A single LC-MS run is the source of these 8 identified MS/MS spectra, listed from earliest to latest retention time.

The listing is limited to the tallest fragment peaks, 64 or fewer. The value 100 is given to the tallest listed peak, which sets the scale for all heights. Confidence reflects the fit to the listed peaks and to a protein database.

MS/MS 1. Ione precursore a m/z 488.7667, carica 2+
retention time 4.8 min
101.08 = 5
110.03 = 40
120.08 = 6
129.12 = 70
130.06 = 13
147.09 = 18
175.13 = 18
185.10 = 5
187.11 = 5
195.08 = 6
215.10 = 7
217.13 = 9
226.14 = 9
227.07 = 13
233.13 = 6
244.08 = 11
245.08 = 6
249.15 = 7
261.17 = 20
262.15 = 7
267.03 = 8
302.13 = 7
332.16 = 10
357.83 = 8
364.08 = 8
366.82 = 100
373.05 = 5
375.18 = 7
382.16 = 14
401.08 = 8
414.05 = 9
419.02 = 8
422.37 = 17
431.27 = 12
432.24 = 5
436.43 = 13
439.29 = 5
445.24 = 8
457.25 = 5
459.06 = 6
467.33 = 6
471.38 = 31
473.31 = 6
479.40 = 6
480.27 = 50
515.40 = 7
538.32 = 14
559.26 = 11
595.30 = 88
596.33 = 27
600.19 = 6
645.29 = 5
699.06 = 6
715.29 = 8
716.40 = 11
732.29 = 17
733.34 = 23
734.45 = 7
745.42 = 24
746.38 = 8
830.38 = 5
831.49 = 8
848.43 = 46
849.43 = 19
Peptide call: KCSVNLANK, 0.90
Identified fragments:
| m/z | ion |
|---|---|
| 101.08 | a1 |
| 129.12 | y1-H2O |
| 147.09 | y1 |
| 215.10 | b2-NH3 |
| 244.08 | y2-NH3 |
| 261.17 | y2 |
| 302.13 | b3-NH3 |
| 332.16 | y3 |
| 445.24 | y4 |
| 559.26 | y5 |
| 645.29 | b6 |
| 716.40 | b7 |
| 745.42 | y7 |
| 746.38 | y7 13C |
| 831.49 | y8-NH3 |
| 848.43 | y8 |
| 849.43 | y8 13C |

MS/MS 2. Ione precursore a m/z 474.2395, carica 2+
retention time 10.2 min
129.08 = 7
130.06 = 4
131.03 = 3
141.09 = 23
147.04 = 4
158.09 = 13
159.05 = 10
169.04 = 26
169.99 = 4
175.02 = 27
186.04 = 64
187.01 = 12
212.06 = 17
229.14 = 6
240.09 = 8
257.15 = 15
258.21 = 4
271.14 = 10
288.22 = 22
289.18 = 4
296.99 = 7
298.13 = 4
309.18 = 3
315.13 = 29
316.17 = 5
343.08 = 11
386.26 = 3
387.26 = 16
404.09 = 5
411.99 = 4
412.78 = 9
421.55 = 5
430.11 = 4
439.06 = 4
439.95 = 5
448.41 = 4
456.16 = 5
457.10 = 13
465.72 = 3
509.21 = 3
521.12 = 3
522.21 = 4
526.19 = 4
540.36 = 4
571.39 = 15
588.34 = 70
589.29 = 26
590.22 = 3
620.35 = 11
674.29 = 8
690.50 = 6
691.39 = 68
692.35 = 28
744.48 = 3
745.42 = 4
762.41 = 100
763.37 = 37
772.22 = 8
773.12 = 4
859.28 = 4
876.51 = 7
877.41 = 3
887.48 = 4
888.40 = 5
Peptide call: ANACNSVIR, 0.90
Identified fragments:
| m/z | ion |
|---|---|
| 158.09 | a2 or y1-NH3 |
| 169.04 | b2-NH3 |
| 175.02 | y1 |
| 186.04 | b2 |
| 229.14 | a3 |
| 240.09 | b3-NH3 |
| 257.15 | b3 |
| 271.14 | y2-NH3 |
| 288.22 | y2 |
| 343.08 | b4-NH3 |
| 387.26 | y3 |
| 456.16 | b5-H2O |
| 457.10 | b5-NH3 |
| 571.39 | y5-NH3 |
| 588.34 | y5 |
| 589.29 | y5 13C |
| 674.29 | y6-NH3 |
| 691.39 | y6 |
| 692.35 | y6 13C |
| 744.48 | y7-H2O |
| 762.41 | y7 |
| 763.37 | y7 13C |
| 876.51 | y8 |
| 877.41 | y8 13C |

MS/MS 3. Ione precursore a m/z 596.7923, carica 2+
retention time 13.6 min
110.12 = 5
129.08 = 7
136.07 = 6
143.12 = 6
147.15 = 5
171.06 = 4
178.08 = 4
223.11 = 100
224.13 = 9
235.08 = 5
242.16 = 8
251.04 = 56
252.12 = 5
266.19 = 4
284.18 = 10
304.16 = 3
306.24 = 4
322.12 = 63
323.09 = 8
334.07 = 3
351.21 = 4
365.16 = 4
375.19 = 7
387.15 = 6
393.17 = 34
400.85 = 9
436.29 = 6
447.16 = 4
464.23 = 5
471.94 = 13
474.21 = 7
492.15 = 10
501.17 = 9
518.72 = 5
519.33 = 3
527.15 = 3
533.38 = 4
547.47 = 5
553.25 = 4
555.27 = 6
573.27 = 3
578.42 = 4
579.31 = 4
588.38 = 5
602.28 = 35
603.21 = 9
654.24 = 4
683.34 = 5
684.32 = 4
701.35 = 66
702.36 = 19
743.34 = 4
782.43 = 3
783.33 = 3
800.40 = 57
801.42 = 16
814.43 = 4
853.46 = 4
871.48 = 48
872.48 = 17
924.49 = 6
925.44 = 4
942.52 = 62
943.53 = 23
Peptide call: SYAAVVTNCHK, 0.90
Identified fragments:
| m/z | ion |
|---|---|
| 110.12 | immonium H |
| 129.08 | y1-H2O |
| 136.07 | immonium Y |
| 147.15 | y1 |
| 223.11 | a2 |
| 251.04 | b2 |
| 266.19 | y2-H2O |
| 284.18 | y2 |
| 304.16 | b3-H2O |
| 322.12 | b3 |
| 351.21 | y6^2+ |
| 365.16 | a4 |
| 375.19 | b4-H2O |
| 387.15 | y3 |
| 393.17 | b4 |
| 400.85 | y7^2+ |
| 436.29 | y8^2+ |
| 464.23 | a5 |
| 471.94 | y9^2+ |
| 474.21 | b5-H2O |
| 492.15 | b5 |
| 501.17 | y4 |
| 553.25 | y10^2+ |
| 573.27 | b6-H2O |
| 602.28 | y5 |
| 603.21 | y5 13C |
| 683.34 | y6-H2O |
| 701.35 | y6 |
| 702.36 | y6 13C |
| 782.43 | y7-H2O |
| 800.40 | y7 |
| 801.42 | y7 13C |
| 853.46 | y8-H2O |
| 871.48 | y8 |
| 872.48 | y8 13C |
| 924.49 | y9-H2O |
| 942.52 | y9 |
| 943.53 | y9 13C |

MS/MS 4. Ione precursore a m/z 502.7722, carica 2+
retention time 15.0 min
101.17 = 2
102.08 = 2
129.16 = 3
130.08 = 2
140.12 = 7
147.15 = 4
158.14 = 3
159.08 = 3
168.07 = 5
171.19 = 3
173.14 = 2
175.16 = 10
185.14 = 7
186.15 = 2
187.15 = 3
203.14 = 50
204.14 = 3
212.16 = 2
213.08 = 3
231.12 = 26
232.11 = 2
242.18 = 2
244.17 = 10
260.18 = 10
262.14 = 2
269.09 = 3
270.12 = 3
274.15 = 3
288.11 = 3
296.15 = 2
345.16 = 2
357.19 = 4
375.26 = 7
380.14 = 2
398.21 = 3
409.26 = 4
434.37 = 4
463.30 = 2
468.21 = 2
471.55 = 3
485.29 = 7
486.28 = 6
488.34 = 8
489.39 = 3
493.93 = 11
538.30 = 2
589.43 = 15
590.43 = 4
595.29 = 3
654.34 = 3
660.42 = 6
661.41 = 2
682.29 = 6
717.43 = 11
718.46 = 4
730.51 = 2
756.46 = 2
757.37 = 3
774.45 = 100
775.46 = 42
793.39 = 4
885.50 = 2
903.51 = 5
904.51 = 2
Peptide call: TEGGATLTVR, 0.99
Identified fragments:
| m/z | ion |
|---|---|
| 158.14 | y1-NH3 |
| 175.16 | y1 |
| 203.14 | a2 |
| 213.08 | b2-H2O |
| 231.12 | b2 |
| 260.18 | a3 |
| 270.12 | b3-H2O |
| 274.15 | y2 |
| 288.11 | b3 |
| 345.16 | b4 |
| 375.26 | y3 |
| 398.21 | b5-H2O |
| 488.34 | y4 |
| 489.39 | y4 13C |
| 493.93 | prec-H2O^2+ |
| 589.43 | y5 |
| 590.43 | y5 13C |
| 660.42 | y6 |
| 661.41 | y6 13C |
| 717.43 | y7 |
| 718.46 | y7 13C |
| 756.46 | y8-H2O |
| 774.45 | y8 |
| 775.46 | y8 13C |
| 885.50 | y9-H2O |
| 903.51 | y9 |
| 904.51 | y9 13C |

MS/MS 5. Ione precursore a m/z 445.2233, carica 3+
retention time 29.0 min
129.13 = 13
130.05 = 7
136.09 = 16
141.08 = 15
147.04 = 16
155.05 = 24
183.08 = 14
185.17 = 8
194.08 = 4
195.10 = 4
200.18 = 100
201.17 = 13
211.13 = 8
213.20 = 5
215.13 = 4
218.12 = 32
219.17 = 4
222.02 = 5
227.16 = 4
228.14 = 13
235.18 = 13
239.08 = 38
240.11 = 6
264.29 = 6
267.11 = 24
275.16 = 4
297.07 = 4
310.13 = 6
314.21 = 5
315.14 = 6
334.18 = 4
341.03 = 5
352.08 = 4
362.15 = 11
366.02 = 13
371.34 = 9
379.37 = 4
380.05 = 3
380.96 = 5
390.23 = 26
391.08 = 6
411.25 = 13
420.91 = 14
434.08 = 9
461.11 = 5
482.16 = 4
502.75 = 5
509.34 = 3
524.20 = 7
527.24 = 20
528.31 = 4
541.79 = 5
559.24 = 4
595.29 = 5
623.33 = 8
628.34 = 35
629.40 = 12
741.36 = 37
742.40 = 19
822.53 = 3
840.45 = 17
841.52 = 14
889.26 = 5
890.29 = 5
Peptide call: NICYVITHGDAK, 0.90
Identified fragments:
| m/z | ion |
|---|---|
| 129.13 | y1-H2O |
| 136.09 | immonium Y |
| 147.04 | y1 |
| 200.18 | a2 or y2-H2O |
| 211.13 | b2-NH3 |
| 218.12 | y2 |
| 228.14 | b2 |
| 362.15 | y7-H2O^2+ |
| 371.34 | y7^2+ |
| 390.23 | y4 |
| 391.08 | y4 13C |
| 420.91 | y8^2+ |
| 527.24 | y5 |
| 528.31 | y5 13C |
| 628.34 | y6 |
| 629.40 | y6 13C |
| 741.36 | y7 |
| 742.40 | y7 13C |
| 840.45 | y8 |

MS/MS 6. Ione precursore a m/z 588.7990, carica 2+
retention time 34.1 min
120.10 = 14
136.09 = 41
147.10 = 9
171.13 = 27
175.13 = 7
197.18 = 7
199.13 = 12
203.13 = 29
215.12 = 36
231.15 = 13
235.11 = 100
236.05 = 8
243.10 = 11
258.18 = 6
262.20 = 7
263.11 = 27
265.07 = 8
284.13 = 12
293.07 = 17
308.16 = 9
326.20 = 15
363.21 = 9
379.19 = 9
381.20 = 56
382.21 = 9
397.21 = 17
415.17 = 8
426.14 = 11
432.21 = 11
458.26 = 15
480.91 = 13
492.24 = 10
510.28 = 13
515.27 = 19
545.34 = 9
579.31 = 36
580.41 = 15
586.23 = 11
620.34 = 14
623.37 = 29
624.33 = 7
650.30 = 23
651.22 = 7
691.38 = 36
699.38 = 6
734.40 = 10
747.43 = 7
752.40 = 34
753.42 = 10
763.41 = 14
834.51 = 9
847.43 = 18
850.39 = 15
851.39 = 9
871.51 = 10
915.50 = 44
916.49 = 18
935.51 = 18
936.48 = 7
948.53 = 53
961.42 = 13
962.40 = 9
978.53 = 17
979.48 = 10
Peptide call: VVQCSDLGLDK, 0.90
Identified fragments:
| m/z | ion |
|---|---|
| 147.10 | y1 |
| 171.13 | a2 |
| 199.13 | b2 |
| 262.20 | y2 |
| 415.17 | y4-NH3 |
| 432.21 | y4 |
| 545.34 | y5 |
| 579.31 | prec-H2O^2+ |
| 747.43 | y7 |
| 850.39 | y8 |
| 851.39 | y8 13C |
| 915.50 | b9 |
| 916.49 | b9 13C |
| 961.42 | y9-NH3 |
| 962.40 | y9-NH3 13C |
| 978.53 | y9 |
| 979.48 | y9 13C |

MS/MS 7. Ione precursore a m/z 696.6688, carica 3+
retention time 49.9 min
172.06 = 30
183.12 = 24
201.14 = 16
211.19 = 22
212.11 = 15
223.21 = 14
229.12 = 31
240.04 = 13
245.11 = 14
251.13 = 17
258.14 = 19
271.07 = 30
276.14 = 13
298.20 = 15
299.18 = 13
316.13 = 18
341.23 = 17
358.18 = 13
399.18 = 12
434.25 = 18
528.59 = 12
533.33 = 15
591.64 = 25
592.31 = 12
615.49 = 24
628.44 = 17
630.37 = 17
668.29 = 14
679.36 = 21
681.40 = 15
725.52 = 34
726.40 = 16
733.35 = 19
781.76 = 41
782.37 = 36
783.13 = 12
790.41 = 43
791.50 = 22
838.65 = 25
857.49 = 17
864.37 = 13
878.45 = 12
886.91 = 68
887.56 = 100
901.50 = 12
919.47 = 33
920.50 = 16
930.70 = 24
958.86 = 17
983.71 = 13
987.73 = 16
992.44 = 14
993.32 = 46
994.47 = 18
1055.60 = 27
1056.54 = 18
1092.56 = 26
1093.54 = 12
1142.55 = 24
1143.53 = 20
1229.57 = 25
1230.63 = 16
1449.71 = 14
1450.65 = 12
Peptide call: NGGSPIIGYHVEMCPVGTEK, 0.90
Identified fragments:
| m/z | ion |
|---|---|
| 172.06 | b2 |
| 201.14 | a3 |
| 229.12 | b3 |
| 258.14 | y2-H2O |
| 276.14 | y2 |
| 298.20 | b4-H2O |
| 316.13 | b4 |
| 434.25 | y4 |
| 533.33 | y5 |
| 591.64 | y16^3+ |
| 615.49 | y11^2+ |
| 630.37 | y6 |
| 679.36 | b8-NH3 |
| 725.52 | y13^2+ |
| 733.35 | y7 |
| 781.76 | y14^2+ |
| 838.65 | y15^2+ |
| 864.37 | y8 |
| 886.91 | y16^2+ |
| 930.70 | y17^2+ |
| 958.86 | y18^2+ |
| 987.73 | y19^2+ |
| 993.32 | y9 |
| 994.47 | y9 13C |
| 1092.56 | y10 |
| 1093.54 | y10 13C |
| 1229.57 | y11 |
| 1230.63 | y11 13C |
| 1449.71 | y13 |
| 1450.65 | y13 13C |

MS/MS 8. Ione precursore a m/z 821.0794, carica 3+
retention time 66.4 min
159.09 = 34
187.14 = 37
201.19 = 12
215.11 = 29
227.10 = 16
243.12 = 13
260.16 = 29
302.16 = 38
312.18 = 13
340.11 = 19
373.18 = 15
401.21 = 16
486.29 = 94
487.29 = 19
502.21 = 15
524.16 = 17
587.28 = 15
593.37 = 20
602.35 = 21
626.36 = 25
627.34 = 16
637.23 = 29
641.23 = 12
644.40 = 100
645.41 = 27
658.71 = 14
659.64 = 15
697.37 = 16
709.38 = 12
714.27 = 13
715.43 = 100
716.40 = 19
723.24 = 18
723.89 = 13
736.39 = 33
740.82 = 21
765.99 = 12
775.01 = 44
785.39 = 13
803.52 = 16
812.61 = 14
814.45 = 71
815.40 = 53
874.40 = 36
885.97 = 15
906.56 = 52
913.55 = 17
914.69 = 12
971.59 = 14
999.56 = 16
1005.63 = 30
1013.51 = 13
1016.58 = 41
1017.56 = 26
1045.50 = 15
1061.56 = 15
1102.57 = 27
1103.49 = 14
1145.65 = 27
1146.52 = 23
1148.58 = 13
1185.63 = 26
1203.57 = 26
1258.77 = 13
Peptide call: SVDVTEKDPMTLECVVAGTPELK, 0.90
Identified fragments:
| m/z | ion |
|---|---|
| 159.09 | a2 |
| 187.14 | b2 |
| 260.16 | y2 |
| 302.16 | b3 |
| 401.21 | b4 |
| 486.29 | y4 |
| 487.29 | y4 13C |
| 502.21 | b5 |
| 587.28 | y5 |
| 593.37 | b11-H2O^2+ |
| 602.35 | b11^2+ |
| 626.36 | y6-H2O |
| 644.40 | y6 |
| 645.41 | y6 13C |
| 658.71 | b12^2+ |
| 697.37 | y7-H2O |
| 715.43 | y7 |
| 716.40 | y7 13C |
| 723.24 | b13^2+ |
| 765.99 | b14-H2O^2+ |
| 775.01 | b14^2+ |
| 814.45 | y8 |
| 874.40 | b8 |
| 913.55 | y9 |
| 914.69 | y9 13C |
| 971.59 | b9 or y18-H2O^2+ |
| 999.56 | y10-NH3 |
| 1016.58 | y10 |
| 1017.56 | y10 13C |
| 1102.57 | b10 |
| 1103.49 | b10 13C |
| 1145.65 | y11 |
| 1146.52 | y11 13C |
| 1203.57 | b11 |
| 1258.77 | y12 |

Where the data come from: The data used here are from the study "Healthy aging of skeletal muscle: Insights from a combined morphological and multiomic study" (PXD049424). Organism(s): Homo sapiens. Label-free proteomic profiling of healthy human skeletal muscle biopsies from two groups, to describe molecular differences in muscle under physiological conditions. The proteomes of the two groups were compared as part of a combined morphological, transcriptomic and proteomic study. Conditions of this sample: material: skeletal muscle biopsy; clinical group: healthy (no neuromuscular disorder); extract: whole tissue protein lysate, tryptic digest. Protein cleavage by trypsin. The measurements used Orbitrap Fusion Lumos as the mass spectrometer and HCD for fragmentation. Fragment m/z values are accurate only to about 0.5.